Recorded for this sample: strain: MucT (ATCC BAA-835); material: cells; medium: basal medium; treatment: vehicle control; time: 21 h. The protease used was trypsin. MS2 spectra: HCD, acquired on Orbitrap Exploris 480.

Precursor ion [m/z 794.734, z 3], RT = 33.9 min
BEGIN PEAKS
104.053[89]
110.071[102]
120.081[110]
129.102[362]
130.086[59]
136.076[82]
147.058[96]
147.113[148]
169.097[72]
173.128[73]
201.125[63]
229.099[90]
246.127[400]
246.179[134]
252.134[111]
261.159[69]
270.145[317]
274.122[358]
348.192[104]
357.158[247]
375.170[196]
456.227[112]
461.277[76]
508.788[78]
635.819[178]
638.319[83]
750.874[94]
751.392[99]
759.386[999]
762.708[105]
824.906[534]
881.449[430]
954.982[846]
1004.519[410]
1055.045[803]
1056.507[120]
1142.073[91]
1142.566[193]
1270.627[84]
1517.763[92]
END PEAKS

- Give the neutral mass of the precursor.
  With 1.00728 as the proton mass, (m/z − 1.00728) × 3 = 2381.180 Da.

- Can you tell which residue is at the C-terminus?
  K, that is, lysine.

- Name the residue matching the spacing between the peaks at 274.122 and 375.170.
  The difference is 101.048, which corresponds to threonine (T), residue mass 101.048.

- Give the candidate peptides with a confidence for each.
  VC(pam)TVFLMPPRDTAELSSSMVK (90%)

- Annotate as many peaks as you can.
  759.386 [y14++] | 954.982 [y17++] | 1055.045 [y19++] | 824.906 [y15++] | 881.449 [y16++] | 1004.519 [y18++] | 246.127 [a2+] | 129.102 [y1-H2O+] | 274.122 [b2+] | 357.158 [b3-H2O+] | 375.170 [b3+] | 1142.566 [y20++ M+1] | 147.113 [y1+] | 246.179 [y2+] | 456.227 [b4-H2O+] | 120.081 [imm F] | 348.192 [internal TVF] | 750.874 [y14-NH3++] | 1517.763 [y14+] | 1142.073 [y20++] | 229.099 [internal MP] | 104.053 [imm M] | 638.319 [y6+] | 461.277 [internal TVFL] | 173.128 [internal TV-CO] | 261.159 [internal FL] | 201.125 [internal TV] | 130.086 [y1-NH3+]

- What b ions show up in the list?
  b2 and b3.

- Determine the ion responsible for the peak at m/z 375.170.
  The peak at m/z 375.170 is the ion b3+, which here means the first 3 residues (VCT), charge 1+.

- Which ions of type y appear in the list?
  y1, y2, y6, y14, y15, y16, y17, y18, y19 and y20.